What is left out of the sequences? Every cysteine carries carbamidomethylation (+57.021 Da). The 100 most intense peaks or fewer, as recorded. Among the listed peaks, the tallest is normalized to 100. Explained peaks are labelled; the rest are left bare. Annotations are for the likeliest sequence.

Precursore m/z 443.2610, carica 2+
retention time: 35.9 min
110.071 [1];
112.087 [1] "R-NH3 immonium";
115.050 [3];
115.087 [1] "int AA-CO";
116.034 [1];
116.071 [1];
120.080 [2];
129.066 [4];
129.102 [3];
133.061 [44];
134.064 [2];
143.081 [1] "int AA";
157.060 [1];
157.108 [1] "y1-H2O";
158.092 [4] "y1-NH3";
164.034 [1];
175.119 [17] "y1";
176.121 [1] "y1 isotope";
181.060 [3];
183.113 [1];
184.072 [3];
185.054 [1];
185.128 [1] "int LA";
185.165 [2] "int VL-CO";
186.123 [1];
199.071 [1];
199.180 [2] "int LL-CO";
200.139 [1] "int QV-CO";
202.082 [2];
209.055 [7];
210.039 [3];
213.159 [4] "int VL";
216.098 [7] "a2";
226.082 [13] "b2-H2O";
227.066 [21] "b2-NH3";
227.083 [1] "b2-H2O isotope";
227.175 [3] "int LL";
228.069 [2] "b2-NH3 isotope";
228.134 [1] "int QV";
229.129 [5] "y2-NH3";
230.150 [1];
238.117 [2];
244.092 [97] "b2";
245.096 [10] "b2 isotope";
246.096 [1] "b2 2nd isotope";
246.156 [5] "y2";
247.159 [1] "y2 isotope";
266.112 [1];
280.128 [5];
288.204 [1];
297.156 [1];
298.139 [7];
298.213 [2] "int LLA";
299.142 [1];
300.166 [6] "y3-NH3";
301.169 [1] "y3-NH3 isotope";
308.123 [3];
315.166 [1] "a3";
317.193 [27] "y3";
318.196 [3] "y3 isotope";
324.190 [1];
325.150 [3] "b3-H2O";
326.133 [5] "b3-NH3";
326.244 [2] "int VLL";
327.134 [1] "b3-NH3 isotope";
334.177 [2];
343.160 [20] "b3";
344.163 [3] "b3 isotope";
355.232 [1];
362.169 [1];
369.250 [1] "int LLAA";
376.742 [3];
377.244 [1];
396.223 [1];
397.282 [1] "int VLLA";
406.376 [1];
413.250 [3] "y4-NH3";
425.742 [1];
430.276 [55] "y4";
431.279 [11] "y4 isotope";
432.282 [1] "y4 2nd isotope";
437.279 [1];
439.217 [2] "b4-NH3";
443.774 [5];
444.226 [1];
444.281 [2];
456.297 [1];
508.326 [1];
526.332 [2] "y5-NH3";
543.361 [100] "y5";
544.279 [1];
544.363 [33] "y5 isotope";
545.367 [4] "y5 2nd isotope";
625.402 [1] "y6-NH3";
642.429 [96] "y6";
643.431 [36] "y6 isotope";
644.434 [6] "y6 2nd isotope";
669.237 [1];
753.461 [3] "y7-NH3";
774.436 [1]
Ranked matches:
1. DQVLLAAR (99%)
Modifications: none | Calculated monoisotopic mass: 884.5080 Da | Intensity explained: 83% | Observed mass: 884.507 Da | Residues whose order the peaks leave open: D1-Q2

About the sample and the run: Sample organism: Homo sapiens. Digestion protease: trypsin. The spectra were recorded with HCD fragmentation.